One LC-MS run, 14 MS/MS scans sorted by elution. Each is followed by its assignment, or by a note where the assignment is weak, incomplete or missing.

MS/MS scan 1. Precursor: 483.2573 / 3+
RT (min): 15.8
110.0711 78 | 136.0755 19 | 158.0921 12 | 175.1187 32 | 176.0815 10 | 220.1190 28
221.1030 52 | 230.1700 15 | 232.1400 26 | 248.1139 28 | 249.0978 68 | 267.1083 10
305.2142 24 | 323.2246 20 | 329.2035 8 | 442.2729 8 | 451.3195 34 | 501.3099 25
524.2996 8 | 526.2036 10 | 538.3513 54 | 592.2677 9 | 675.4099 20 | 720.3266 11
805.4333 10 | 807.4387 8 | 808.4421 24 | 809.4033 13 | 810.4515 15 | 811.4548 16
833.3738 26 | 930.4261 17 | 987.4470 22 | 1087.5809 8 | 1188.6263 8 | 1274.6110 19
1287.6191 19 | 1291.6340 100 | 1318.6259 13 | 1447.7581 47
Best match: [+304.2071]-RGPP[+15.9949]GASGSEGR
Probability: 75%
Runners-up: none close
Matched peaks: 158.0921 [y1-NH3], 175.1187 [y1], 232.1400 [y2], 305.2142 [intact tag], 501.3099 [b2-NH3], 592.2677 [y6], 720.3266 [y8], 833.3738 [y9], 930.4261 [y10], 987.4470 [y11], 1087.5809 [b9], 1447.7581 [prec]

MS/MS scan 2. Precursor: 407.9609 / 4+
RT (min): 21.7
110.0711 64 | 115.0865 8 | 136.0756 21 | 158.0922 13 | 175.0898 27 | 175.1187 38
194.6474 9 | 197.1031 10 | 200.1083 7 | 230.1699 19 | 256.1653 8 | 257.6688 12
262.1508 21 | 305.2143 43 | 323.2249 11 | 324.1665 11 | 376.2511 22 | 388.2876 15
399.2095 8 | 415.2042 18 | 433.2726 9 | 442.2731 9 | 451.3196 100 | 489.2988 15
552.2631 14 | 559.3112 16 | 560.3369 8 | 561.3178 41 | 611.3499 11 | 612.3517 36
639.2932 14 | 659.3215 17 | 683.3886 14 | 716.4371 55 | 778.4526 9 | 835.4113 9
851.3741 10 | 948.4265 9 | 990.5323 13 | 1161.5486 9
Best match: [+304.2071]-YGRPPDSH[+15.9949]HSR
Probability: 50%
Runners-up: [+304.2071]-YGRPPDSHH[+15.9949]SR (confidence 25%)
The fragments leave the site open.
Matched peaks (best match): 110.0711 [imm. H], 136.0756 [imm. Y], 158.0922 [y1-NH3], 175.1187 [y1], 200.1083 [y3++], 262.1508 [y2], 305.2143 [intact tag], 399.2095 [y3], 552.2631 [y4], 639.2932 [y5], 778.4526 [b4], 851.3741 [y7], 948.4265 [y8], 990.5323 [b6], 1161.5486 [y10]

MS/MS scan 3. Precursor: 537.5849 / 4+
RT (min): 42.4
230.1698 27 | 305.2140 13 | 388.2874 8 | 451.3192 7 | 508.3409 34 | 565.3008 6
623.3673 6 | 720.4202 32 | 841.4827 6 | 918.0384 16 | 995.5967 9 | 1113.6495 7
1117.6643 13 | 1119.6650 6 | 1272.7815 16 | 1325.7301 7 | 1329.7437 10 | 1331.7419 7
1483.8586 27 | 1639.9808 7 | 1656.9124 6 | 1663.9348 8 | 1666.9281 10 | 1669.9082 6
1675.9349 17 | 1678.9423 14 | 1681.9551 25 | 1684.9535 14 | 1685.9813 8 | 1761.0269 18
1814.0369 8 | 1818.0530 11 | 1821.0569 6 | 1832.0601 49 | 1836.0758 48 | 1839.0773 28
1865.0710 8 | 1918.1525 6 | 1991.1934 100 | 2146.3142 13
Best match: [+304.2071]-K[+304.2071]EEK[+304.2071]PN[+0.9840]GK[+304.2071]
Probability: 90%
Runners-up: none close
PTMs: a TMTpro tag on the N-terminus, a TMTpro tag on K1, a TMTpro tag on K4, deamidation on N6 and a TMTpro tag on K8; Bond coverage: 5 of 7; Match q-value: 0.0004; Protein match: Ribosome-binding protein 1 (Rrbp1, Q99PL5)
Matched peaks: 305.2140 [intact tag], 451.3192 [y1], 508.3409 [y2], 623.3673 [y3], 720.4202 [y4], 995.5967 [b3], 1639.9808 [b6]

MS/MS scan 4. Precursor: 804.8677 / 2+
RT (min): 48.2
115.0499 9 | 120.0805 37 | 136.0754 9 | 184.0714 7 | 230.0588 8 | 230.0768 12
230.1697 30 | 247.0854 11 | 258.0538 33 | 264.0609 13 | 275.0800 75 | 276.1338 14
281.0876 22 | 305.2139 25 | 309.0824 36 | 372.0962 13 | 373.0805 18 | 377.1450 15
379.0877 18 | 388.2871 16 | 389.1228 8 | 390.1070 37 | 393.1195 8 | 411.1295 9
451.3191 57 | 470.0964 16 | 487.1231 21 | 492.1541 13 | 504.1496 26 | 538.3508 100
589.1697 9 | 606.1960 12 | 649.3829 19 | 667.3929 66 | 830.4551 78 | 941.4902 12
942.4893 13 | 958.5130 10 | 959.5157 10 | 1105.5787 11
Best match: NC[+57.0215]NDFQYESK[+304.2071]
Probability: 99%
Runners-up: none close
PTMs: carbamidomethylation on C2 and a TMTpro tag on K10; Bond coverage: 8 of 9; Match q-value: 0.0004; Protein match: 14-3-3 protein eta (Ywhah, P68510)
Matched peaks: 120.0805 [imm. F], 136.0754 [imm. Y], 230.0768 [int. ND], 247.0854 [a2], 258.0538 [b2-NH3], 275.0800 [b2], 276.1338 [int. FQ], 305.2139 [intact tag], 372.0962 [b3-NH3], 377.1450 [int. NDF], 389.1228 [b3], 390.1070 [int. C[+57.0215]ND], 451.3191 [y1], 487.1231 [b4-NH3], 504.1496 [b4], 538.3508 [y2], 649.3829 [y3-H2O], 667.3929 [y3], 830.4551 [y4], 941.4902 [y5-NH3], 942.4893 [y5-NH3 isotope], 958.5130 [y5], 959.5157 [y5 isotope], 1105.5787 [y6]

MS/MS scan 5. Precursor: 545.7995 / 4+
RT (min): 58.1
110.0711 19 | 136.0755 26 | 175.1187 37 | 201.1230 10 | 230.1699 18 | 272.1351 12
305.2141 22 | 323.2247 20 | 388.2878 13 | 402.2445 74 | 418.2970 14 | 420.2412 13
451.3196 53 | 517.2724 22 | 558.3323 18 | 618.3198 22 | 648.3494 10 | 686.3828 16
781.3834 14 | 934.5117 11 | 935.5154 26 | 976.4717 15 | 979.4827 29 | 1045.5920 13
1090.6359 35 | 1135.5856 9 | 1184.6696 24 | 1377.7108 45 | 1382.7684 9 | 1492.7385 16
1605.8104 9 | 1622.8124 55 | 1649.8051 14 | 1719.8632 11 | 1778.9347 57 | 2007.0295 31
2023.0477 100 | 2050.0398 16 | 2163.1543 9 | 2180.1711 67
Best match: [+304.2071]-RNLDIERPTYTN[+0.9840]LNR
Probability: 85%
Runners-up: [+304.2071]-RNLDIERPTYTNLN[+0.9840]R (confidence 10%)
The fragments leave the site open.
PTMs: a TMTpro tag on the N-terminus and deamidation on N12; Bond coverage: 11 of 14; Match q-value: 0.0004
Matched peaks (best match): 136.0755 [imm. Y], 175.1187 [y1], 272.1351 [y2-NH3], 305.2141 [intact tag], 402.2445 [y3], 517.2724 [y4], 558.3323 [b2-NH3], 618.3198 [y5], 781.3834 [y6], 979.4827 [y8], 1045.5920 [b6], 1135.5856 [y9], 1184.6696 [b7-NH3], 1377.7108 [y11], 1382.7684 [b9-NH3], 1492.7385 [y12], 1605.8104 [y13], 1719.8632 [y14], 1778.9347 [b12], 2180.1711 [prec]

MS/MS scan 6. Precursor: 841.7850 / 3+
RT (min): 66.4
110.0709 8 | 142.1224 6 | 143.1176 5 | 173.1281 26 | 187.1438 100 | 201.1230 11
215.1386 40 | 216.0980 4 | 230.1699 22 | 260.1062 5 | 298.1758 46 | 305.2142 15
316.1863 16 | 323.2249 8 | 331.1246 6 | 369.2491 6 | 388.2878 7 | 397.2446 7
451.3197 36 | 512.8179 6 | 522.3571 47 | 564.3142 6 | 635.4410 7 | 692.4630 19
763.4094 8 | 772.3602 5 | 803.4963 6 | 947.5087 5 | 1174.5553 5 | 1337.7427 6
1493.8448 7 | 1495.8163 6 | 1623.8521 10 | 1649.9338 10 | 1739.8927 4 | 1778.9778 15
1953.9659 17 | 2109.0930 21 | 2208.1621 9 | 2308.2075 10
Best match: TITVSQDEGVRPSTTMQGLAK[+304.2071]
Probability: 99%
Runners-up: none close
PTMs: a TMTpro tag on K21; Bond coverage: 12 of 20; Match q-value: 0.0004
Matched peaks: 173.1281 [int. TV-CO], 187.1438 [a2], 201.1230 [int. TV], 215.1386 [b2], 216.0980 [int. SQ], 260.1062 [int. MQ], 298.1758 [b3-H2O], 305.2142 [intact tag], 316.1863 [b3], 331.1246 [int. SQD], 397.2446 [b4-H2O], 451.3197 [y1], 522.3571 [y2], 635.4410 [y3], 692.4630 [y4], 803.4963 [y5-NH3], 947.5087 [y15++], 1337.7427 [y10], 1493.8448 [y11], 1649.9338 [y13], 1778.9778 [y14], 2109.0930 [y17], 2208.1621 [y18]

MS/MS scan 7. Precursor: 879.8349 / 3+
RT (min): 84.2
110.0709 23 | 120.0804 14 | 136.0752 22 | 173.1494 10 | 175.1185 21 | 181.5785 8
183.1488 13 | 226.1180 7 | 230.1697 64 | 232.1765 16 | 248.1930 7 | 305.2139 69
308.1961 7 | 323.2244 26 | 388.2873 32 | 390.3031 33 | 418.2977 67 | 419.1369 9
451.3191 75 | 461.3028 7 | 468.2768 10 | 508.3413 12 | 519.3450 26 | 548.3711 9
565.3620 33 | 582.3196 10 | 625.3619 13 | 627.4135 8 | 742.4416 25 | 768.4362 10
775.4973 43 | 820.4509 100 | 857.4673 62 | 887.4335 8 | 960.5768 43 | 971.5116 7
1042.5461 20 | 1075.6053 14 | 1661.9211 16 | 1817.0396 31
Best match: [+304.2071]-ITWDPPK[+304.2071]DN[+0.9840]GGAPINK[+304.2071] with an M+1 precursor
Probability: 80%
Runners-up: none close
Matched peaks: 226.1180 [int. GAP], 305.2139 [intact tag], 390.3031 [a1], 418.2977 [b1], 451.3191 [y1], 519.3450 [b2], 565.3620 [y2], 627.4135 [int. PPK[+304.2071]], 742.4416 [int. DPPK[+304.2071]], 775.4973 [y4], 820.4509 [b4], 857.4673 [int. PPK[+304.2071]DN[+0.9840]], 960.5768 [y7], 971.5116 [b13-NH3++], 1075.6053 [y8], 1817.0396 [y12]

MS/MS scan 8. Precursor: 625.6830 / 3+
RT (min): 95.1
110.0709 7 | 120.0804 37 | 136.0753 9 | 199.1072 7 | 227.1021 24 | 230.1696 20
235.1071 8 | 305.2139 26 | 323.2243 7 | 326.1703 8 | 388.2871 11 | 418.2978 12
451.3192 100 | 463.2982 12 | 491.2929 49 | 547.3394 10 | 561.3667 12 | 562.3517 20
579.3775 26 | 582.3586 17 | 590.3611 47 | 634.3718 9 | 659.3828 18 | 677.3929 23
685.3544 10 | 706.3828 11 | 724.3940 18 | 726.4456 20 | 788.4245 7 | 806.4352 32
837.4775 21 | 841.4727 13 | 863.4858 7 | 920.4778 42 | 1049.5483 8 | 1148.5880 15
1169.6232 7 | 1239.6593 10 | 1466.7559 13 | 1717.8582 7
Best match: [+304.2071]-WVSENLDFQK[+304.2071] with an M+1 precursor
Probability: 99%
Runners-up: none close
PTMs: a TMTpro tag on the N-terminus and a TMTpro tag on K10; Bond coverage: 9 of 9; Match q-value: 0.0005; Protein match: Endoplasmic reticulum mannosyl-oligosaccharide 1,2-alpha-mannosidase (Man1b1, A2AJ15)
Matched peaks: 120.0804 [imm. F], 305.2139 [intact tag], 451.3192 [y1], 463.2982 [a1], 491.2929 [b1], 561.3667 [y2-H2O], 562.3517 [y2-NH3], 579.3775 [y2], 590.3611 [b2], 659.3828 [b3-H2O], 677.3929 [b3], 726.4456 [y3], 788.4245 [b4-H2O], 806.4352 [b4], 841.4727 [y4], 920.4778 [b5], 1148.5880 [b7]

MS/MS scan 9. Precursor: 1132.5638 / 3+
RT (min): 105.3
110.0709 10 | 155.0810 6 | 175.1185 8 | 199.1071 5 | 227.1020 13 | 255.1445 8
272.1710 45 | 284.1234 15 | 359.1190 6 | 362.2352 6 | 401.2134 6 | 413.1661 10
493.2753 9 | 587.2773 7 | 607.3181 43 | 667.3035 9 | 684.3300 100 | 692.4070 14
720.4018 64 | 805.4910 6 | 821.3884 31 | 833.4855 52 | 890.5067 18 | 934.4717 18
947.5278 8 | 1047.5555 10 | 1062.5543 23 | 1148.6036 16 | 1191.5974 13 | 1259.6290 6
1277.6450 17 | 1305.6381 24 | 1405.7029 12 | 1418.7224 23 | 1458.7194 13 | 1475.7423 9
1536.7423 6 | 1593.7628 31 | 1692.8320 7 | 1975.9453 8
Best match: [+304.2071]-GMNLLGGDENLGPEVGMQETLLHPGEEPR with an M+2 precursor
Probability: 99%
Runners-up: none close
PTMs: a TMTpro tag on the N-terminus; Bond coverage: 26 of 28; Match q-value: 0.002; Protein match: Protein SON (Son, Q9QX47)
Matched peaks: 110.0709 [imm. H], 155.0810 [int. GP], 175.1185 [y1], 199.1071 [int. PE-CO], 227.1020 [int. PE], 255.1445 [y2-NH3], 272.1710 [y2], 284.1234 [int. GPE], 359.1190 [int. DEN], 362.2352 [b1], 401.2134 [y3], 413.1661 [int. PGEE], 493.2753 [b2], 587.2773 [y5], 607.3181 [b3], 667.3035 [y6-NH3], 684.3300 [y6], 692.4070 [a4], 720.4018 [b4], 805.4910 [a5], 821.3884 [y7], 833.4855 [b5], 890.5067 [b6], 934.4717 [y8], 947.5278 [b7], 1047.5555 [y9], 1062.5543 [b8], 1148.6036 [y10], 1191.5974 [b9], 1259.6290 [y11-H2O], 1277.6450 [y11], 1305.6381 [b10], 1405.7029 [y12], 1418.7224 [b11], 1458.7194 [b12-NH3], 1475.7423 [b12], 1536.7423 [y13], 1593.7628 [y14], 1692.8320 [y15], 1975.9453 [y18]

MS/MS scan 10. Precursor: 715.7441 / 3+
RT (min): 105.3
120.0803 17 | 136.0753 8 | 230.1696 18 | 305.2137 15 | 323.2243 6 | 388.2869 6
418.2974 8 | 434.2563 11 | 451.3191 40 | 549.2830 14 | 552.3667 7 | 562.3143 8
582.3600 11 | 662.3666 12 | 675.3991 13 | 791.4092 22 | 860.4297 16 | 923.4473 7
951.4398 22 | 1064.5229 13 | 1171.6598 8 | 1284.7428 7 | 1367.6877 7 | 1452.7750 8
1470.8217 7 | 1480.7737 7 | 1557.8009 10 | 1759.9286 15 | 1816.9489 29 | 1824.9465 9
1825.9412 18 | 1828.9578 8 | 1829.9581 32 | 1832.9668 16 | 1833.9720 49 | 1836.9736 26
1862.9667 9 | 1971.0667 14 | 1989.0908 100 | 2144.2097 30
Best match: [+304.2071]-EQLWLANEGLITK[+304.2071], carrying a sodium ion in place of a proton (+21.982 Da) at an undetermined site
Probability: 90%
Runners-up: none close
Protein match: Ras GTPase-activating-like protein IQGAP1 (Iqgap1, Q9JKF1)
Matched peaks: 305.2137 [intact tag], 434.2563 [b1], 451.3191 [y1], 552.3667 [y2], 562.3143 [b2], 675.3991 [b3], 1171.6598 [y8], 1284.7428 [y9], 1367.6877 [b9], 1452.7750 [a10], 1470.8217 [y10], 1480.7737 [b10]

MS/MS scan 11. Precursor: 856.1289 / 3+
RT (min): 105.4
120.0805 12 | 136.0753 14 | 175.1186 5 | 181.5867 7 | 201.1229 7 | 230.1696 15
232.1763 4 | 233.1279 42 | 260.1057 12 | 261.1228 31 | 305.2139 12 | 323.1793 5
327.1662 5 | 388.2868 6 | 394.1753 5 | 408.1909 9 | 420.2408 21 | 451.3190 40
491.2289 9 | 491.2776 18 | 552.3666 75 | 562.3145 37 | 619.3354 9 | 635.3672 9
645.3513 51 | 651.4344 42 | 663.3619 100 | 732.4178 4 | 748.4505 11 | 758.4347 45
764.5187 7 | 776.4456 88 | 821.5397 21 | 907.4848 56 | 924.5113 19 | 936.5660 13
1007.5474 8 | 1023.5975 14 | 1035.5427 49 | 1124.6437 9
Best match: [+304.2071]-DAATIMQPYFTSN[+0.9840]GLVTK[+304.2071]
Probability: 99%
Runners-up: none close
PTMs: a TMTpro tag on the N-terminus, deamidation on N13 and a TMTpro tag on K18; Bond coverage: 15 of 17; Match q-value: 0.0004; Protein match: Cytoplasmic dynein 1 heavy chain 1 (Dync1h1, Q9JHU4)
Matched peaks: 120.0805 [imm. F], 136.0753 [imm. Y], 201.1229 [int. VT], 233.1279 [int. PY-CO], 260.1057 [int. MQ], 261.1228 [int. PY], 305.2139 [intact tag], 408.1909 [int. PYF], 420.2408 [b1], 451.3190 [y1], 491.2776 [b2], 552.3666 [y2], 562.3145 [b3], 635.3672 [a4], 645.3513 [b4-H2O], 651.4344 [y3], 663.3619 [b4], 748.4505 [a5], 758.4347 [b5-H2O], 764.5187 [y4], 776.4456 [b5], 821.5397 [y5], 907.4848 [b6], 936.5660 [y6], 1007.5474 [a7], 1023.5975 [y7], 1035.5427 [b7], 1124.6437 [y8]

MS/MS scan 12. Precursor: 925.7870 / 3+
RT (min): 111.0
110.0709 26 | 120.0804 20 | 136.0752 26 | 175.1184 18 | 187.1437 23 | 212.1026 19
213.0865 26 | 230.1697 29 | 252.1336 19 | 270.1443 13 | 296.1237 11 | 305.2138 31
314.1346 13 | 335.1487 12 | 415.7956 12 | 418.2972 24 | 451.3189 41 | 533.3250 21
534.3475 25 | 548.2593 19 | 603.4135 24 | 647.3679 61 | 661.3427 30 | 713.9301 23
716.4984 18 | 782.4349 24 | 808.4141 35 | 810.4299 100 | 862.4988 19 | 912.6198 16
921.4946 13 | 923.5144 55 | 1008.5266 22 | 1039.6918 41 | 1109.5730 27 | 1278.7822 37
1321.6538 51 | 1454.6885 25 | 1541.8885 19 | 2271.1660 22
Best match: [+304.2071]-LN[+0.9840]GGYLVDDSDPDTSLFINVC[+57.0215]R
Probability: 99%
Runners-up: none close
PTMs: a TMTpro tag on the N-terminus, deamidation on N2 and carbamidomethylation on C21; Bond coverage: 14 of 21; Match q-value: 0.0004; Protein match: Cation-independent mannose-6-phosphate receptor (Igf2r, Q07113)
Matched peaks: 120.0804 [imm. F], 136.0752 [imm. Y], 175.1184 [y1], 213.0865 [int. DP], 296.1237 [int. PDT-H2O], 305.2138 [intact tag], 314.1346 [int. PDT], 335.1487 [y2], 418.2972 [b1], 533.3250 [b2], 548.2593 [y4], 647.3679 [b4], 661.3427 [y5], 782.4349 [a5], 808.4141 [y6], 810.4299 [b5], 921.4946 [y7], 923.5144 [b6], 1008.5266 [y8], 1109.5730 [y9], 1321.6538 [y11], 1454.6885 [b11]

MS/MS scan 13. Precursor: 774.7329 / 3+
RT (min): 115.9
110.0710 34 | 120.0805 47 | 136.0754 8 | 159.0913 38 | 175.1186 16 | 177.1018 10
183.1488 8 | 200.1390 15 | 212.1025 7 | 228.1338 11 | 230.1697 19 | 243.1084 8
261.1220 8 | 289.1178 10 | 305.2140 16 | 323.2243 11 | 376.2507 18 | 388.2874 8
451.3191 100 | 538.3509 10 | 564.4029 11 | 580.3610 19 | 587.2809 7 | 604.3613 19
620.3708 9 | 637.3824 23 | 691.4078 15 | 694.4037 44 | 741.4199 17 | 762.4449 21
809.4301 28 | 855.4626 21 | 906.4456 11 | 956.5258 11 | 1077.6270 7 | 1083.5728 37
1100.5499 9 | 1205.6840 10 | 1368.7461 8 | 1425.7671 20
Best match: NLGPINQWWLSGFDGGEK[+304.2071]
Probability: 90%
Runners-up: none close
PTMs: a TMTpro tag on K18; Bond coverage: 7 of 17; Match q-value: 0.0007; Protein match: DNA (cytosine-5)-methyltransferase 1 (Dnmt1, P13864)
Matched peaks: 120.0805 [imm. F], 159.0913 [imm. W], 200.1390 [a2], 228.1338 [b2], 243.1084 [int. NQ], 305.2140 [intact tag], 451.3191 [y1], 580.3610 [y2], 637.3824 [y3], 694.4037 [y4], 809.4301 [y5], 906.4456 [b8-NH3], 1100.5499 [y8]

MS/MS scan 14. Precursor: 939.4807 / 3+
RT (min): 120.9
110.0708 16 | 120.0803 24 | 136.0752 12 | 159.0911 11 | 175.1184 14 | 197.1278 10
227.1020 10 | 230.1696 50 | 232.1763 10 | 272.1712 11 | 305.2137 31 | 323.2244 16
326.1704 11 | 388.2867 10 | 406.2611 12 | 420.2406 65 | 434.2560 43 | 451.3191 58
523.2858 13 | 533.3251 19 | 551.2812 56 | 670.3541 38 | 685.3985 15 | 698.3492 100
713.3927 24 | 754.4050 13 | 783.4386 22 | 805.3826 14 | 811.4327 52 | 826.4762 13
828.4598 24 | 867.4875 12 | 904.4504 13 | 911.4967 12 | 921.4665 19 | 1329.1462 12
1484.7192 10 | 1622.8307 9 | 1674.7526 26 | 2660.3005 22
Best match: [+304.2071]-EVMQEVAQLSQFDEELYK[+304.2071] plus a sodium ion in place of a proton (+21.982 Da), site not determined
Probability: 40%
Runners-up: none close
Matched peaks: 120.0803 [imm. F], 136.0752 [imm. Y], 305.2137 [intact tag], 406.2611 [a1], 420.2406 [y4-NH3++], 434.2560 [b1], 451.3191 [y1], 533.3251 [b2], 921.4665 [b5], 1484.7192 [y9]

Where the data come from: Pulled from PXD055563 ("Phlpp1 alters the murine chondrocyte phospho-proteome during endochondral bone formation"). The sample was sourced from Mus musculus. Recorded for this sample: material: chondrocytes; extract: total protein (unenriched); fraction: 09. The sample was digested using trypsin. Mass spectrometer used: Orbitrap Fusion Lumos.